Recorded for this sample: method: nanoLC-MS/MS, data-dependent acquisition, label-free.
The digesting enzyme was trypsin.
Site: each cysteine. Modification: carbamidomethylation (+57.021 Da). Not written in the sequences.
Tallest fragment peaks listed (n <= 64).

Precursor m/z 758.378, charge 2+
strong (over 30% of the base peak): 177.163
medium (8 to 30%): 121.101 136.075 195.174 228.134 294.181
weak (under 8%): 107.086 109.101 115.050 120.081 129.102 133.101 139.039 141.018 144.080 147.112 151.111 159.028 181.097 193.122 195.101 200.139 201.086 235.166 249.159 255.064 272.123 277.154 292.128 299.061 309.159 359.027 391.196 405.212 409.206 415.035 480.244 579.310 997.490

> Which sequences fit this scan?
[+43.0058]-ALYQAEAFVADFK (fairly high)

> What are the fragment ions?
115.050: b1, 120.081: immonium F, 129.102: y1-H2O, 136.075: immonium Y, 147.112: y1, 200.139: a2, 228.134: b2, 272.123: internal AEA, 277.154: y2-NH3, 294.181: y2, 391.196: b3, 405.212: internal LYQ, 409.206: y3, 480.244: y4, 579.310: y5, 997.490: y9

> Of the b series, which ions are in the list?
b1, b2 and b3.

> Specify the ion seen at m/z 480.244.
Peak at m/z 480.244, assigned y4: the last 4 residues (ADFK), charge 1+.